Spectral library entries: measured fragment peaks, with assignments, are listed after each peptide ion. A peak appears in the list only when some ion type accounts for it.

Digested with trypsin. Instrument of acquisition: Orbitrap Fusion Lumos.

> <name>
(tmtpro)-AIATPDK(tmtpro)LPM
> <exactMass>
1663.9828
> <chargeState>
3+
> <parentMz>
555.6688
Mass;intensity %;annotation
213.087;11.3;internal-PD
247.110;100.0;y(2)
305.214;27.8;cleaved tag
348.256;6.1;a(1)
376.251;33.3;b(1)
461.339;4.5;a(2)
489.335;38.8;b(2)
518.399;5.7;internal-K(tmtpro)L-CO
546.394;5.7;internal-K(tmtpro)L
560.372;62.9;b(3)
645.393;20.8;internal-PDK(tmtpro)
653.405;55.6;b(7)²⁺
661.420;42.0;b(4)
709.945;19.4;b(8)²⁺
730.478;6.0;a(5)
746.435;2.8;internal-TPDK(tmtpro)
758.472;11.3;b(5)
873.500;11.7;b(6)
Match confidence: confident

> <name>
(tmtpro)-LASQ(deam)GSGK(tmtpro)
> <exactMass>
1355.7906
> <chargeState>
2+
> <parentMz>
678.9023
Mass;intensity %;annotation
305.214;68.6;cleaved tag
390.304;29.7;a(1)
418.298;100.0;b(1)
451.321;89.0;y(1)
489.334;56.4;b(2)
508.340;33.6;y(2)
576.365;16.6;b(3)
652.396;69.0;y(4)
669.900;22.5;p-H2O²⁺
705.407;34.1;b(4)
762.433;22.5;b(5)
781.440;20.3;y(5)
849.463;30.3;b(6)
868.472;55.5;y(6)
939.507;75.7;y(7)
Match confidence: confident

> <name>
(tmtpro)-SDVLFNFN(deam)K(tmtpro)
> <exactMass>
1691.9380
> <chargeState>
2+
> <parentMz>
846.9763
Mass;intensity %;annotation
305.214;17.1;cleaved tag
392.249;15.4;b(1)
451.320;100.0;y(1)
507.273;82.8;b(2)
566.346;61.2;y(2)
578.345;8.9;a(3)
606.342;53.1;b(3)
691.432;4.7;a(4)
713.416;31.7;y(3)
719.425;70.7;b(4)
827.458;32.7;y(4)
837.969;10.1;p-H2O²⁺
838.470;15.1;p-NH3²⁺
866.493;31.3;b(5)
952.544;5.5;a(6)
957.500;3.7;y(5)-NH3
974.523;36.4;y(5)
980.536;42.3;b(6)
1087.617;21.5;y(6)
1099.605;9.8;a(7)
1127.601;25.0;b(7)
1186.674;15.0;y(7)
1225.614;3.7;b(8)-NH3
1242.630;42.7;b(8)
1301.698;4.2;y(8)
Match confidence: confident

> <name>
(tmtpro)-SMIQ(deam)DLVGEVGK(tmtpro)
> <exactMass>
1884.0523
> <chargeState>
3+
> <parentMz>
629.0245
Mass;intensity %;annotation
245.076;8.1;internal-Q(deam)D
286.140;4.2;internal-VGE
305.214;3.6;cleaved tag
358.160;7.5;internal-IQ(deam)D
451.319;34.4;y(1)
508.341;72.7;y(2)
523.284;23.6;b(2)
607.411;23.9;y(3)
636.371;32.1;b(3)
736.452;4.9;y(4)
765.414;8.8;b(4)
793.471;30.5;y(5)
862.423;4.0;b(5)-H2O
880.439;100.0;b(5)
975.517;4.6;b(6)-H2O
993.522;36.4;b(6)
Match confidence: confident

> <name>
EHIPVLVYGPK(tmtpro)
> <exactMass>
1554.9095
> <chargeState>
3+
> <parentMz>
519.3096
Mass;intensity %;annotation
136.076;56.8;Imm-Y
249.098;10.0;b(2)-H2O
267.109;39.6;b(2)
274.690;71.4;y(2)²⁺
303.200;10.9;y(3)²⁺
305.215;10.3;cleaved tag
310.212;16.3;internal-IPV
362.182;11.2;b(3)-H2O
380.192;83.4;b(3)
409.280;7.2;internal-PVLV
423.297;4.7;internal-IPVL
451.320;100.0;y(1)
548.372;61.6;y(2)
558.303;6.4;b(5)-H2O
576.313;30.9;b(5)
605.393;44.4;y(3)
661.403;6.2;a(6)
671.384;4.8;b(6)-H2O
689.398;28.7;b(6)
760.467;5.1;a(7)
768.455;15.5;y(4)
788.464;19.7;b(7)
Match confidence: confident

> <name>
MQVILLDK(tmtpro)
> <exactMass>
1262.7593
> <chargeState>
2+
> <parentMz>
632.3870
Mass;intensity %;annotation
213.159;7.7;internal-VI
227.175;4.5;internal-IL
228.133;6.3;internal-QV
243.079;10.2;b(2)-NH3
260.105;100.0;b(2)
305.213;8.6;cleaved tag
326.243;7.7;internal-VIL
341.217;5.6;internal-QVI
359.173;78.0;b(3)
444.264;6.1;a(4)
451.318;60.4;y(1)
472.257;13.6;b(4)
566.345;60.9;y(2)
679.429;54.3;y(3)
792.512;49.8;y(4)
887.588;1.2;y(5)-H2O
905.595;20.8;y(5)
1004.662;10.3;y(6)
Match confidence: confident